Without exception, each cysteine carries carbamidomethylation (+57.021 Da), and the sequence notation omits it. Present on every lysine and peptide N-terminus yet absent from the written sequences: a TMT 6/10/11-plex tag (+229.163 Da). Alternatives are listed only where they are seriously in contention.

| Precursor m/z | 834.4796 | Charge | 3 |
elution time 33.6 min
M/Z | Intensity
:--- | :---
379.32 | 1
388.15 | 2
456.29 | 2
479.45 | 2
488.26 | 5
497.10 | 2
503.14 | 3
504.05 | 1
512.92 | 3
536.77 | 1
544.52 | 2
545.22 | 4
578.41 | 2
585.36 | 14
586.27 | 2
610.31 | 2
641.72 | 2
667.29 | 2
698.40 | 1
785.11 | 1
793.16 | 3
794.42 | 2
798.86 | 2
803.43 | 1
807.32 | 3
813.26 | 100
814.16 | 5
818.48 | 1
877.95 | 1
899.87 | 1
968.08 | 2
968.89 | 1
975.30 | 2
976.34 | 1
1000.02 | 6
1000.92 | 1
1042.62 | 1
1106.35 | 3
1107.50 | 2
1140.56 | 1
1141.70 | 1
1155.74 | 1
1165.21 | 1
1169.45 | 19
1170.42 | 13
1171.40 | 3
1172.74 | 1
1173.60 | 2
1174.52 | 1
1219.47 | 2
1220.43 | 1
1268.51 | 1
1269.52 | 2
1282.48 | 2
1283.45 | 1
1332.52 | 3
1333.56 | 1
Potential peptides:
* GNGTSM[Oxidation]ISLIIPPKDQISR (0.90)
Formula: C103[13C]8H191N27[15N]2O33S
Monoisotopic mass: 2500.4089 Da
Precursor mass error: +3.2 ppm
Explained intensity: 34%
Neutral mass: 2500.417 Da
Residues whose order the peaks leave open: G1-M6, I7-L9, K14-D15, Q16-R19
Marked peaks:
mz,ion
503.14,y4
488.26,y6^2
1169.45,y8
585.36,y8^2
1282.48,y9
641.72,y9^2
793.16,b6
1106.35,b9
1219.47,b10
1332.52,b11
1000.02,b15^2
544.52,b9-H2O^2
504.05,y4+i
1107.50,b9+i
1170.42,y8+i
1220.43,b10+i
1283.45,y9+i
1333.56,b11+i

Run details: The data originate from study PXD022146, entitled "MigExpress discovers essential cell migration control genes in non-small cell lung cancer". Species of origin: Homo sapiens. Experimental condition: material: cultured cells (cell lysate); medium: RPMI with 10% FBS. Proteins were digested with trypsin. Measured on Orbitrap Fusion Lumos (CID). Fragments were measured at unit resolution, so match them within 0.5 m/z.